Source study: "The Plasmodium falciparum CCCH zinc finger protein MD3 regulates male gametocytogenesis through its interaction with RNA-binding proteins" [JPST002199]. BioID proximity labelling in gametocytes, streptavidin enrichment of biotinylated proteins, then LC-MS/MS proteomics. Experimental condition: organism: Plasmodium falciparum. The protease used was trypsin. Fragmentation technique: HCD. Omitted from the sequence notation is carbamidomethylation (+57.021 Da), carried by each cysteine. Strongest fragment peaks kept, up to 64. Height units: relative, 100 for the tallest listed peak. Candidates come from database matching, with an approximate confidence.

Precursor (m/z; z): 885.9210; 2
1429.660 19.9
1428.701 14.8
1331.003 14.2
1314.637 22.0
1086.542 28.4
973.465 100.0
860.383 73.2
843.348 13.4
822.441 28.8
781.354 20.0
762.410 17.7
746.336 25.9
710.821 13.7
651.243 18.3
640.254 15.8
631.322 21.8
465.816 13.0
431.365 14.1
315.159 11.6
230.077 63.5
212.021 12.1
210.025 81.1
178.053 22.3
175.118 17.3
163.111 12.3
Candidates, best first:
* DNINNNIINDENNVR	0.99
Modifications: none | Elemental formula: C70H115N25O29 | Theoretical neutral mass: 1769.8293 Da | Intensity explained: 55% | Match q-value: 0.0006 | Observed mass: 1769.827 Da
Peak labels:
y1 175.118
b2 230.077
y5 631.322
y6 746.336
b7-NH3 781.354
y7-NH3 843.348
y7 860.383
y8 973.465
y9 1086.542
y11 1314.637